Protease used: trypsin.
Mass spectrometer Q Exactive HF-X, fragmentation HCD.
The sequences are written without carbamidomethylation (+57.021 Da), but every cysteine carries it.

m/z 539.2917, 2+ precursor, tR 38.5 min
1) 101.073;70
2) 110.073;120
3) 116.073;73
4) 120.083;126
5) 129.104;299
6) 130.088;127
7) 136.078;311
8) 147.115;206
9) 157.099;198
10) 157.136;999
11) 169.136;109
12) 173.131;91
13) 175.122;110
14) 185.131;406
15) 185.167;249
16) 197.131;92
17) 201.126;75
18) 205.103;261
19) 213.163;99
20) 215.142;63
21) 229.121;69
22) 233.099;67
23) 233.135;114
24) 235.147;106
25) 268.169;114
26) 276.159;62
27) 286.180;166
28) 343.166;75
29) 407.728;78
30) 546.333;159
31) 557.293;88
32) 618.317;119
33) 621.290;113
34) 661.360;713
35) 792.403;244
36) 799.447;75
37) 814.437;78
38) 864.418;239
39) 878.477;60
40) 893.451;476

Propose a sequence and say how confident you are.
AITMN(deam)GTQLK, near certain

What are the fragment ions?
immonium Q (101.073), y1-H2O (129.104), y1-NH3 (130.088), y1 (147.115), a2 (157.136), b2 (185.131), int IT-H2O (197.131), int TM-CO (205.103), int IT (215.142), int TM (233.099), b3-H2O (268.169), b3 (286.180), y5 (546.333), y6 (661.360), y7 (792.403), y8 (893.451)

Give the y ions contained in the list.
y1, y5, y6, y7 and y8.

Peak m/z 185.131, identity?
For m/z 185.131, the assignment is b2: the first 2 residues (AI), charge 1+.